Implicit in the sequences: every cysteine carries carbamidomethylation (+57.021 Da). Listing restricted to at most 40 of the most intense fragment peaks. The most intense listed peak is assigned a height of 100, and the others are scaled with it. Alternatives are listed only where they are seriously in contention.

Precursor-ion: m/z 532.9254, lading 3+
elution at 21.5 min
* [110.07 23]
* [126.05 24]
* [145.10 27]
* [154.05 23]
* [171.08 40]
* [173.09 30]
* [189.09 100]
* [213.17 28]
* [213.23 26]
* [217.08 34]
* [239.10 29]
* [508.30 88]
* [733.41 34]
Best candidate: SETATSAESPQPHVR, 60%
Neutral mass: 1595.754 Da
What each peak is: {"Imm-H": 110.07, "internal TA-CO": 145.10, "internal TA": 173.09, "a2": 189.09, "b2": 217.08, "y4": 508.30, "y6": 733.41}

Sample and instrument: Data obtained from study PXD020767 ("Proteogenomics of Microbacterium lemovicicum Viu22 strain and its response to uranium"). Taxon: Microbacterium sp. LEw-1055. The proteins were cleaved with trypsin. Mass spectrometer used: Q Exactive HF.